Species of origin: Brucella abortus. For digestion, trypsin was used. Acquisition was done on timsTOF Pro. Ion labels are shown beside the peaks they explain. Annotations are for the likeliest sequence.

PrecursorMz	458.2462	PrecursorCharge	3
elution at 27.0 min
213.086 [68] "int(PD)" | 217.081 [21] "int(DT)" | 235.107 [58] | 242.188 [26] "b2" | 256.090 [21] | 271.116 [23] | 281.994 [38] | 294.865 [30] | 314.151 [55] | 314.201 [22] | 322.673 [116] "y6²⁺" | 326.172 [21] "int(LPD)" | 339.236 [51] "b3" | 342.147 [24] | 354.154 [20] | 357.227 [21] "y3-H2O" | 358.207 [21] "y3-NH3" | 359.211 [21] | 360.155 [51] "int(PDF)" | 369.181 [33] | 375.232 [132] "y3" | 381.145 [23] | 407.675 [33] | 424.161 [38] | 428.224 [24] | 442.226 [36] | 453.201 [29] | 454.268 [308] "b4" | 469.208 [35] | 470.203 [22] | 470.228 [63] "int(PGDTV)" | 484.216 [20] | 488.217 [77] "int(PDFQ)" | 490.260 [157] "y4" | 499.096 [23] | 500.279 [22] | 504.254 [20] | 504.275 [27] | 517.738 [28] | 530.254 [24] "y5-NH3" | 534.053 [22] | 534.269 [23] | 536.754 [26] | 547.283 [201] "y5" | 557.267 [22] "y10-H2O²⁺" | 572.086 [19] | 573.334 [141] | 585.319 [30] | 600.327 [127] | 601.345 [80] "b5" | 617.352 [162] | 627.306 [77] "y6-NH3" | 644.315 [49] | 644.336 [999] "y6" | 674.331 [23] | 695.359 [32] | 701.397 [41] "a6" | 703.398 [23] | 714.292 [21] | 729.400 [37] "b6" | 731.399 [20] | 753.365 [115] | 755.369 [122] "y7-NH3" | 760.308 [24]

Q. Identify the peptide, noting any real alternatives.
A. KLPDFQPGDTVR
Reliability: near certain, 99%

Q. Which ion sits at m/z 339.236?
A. m/z 339.236: b3, the first 3 residues (KLP), charge 1+.

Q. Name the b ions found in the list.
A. b2, b3, b4, b5 and b6.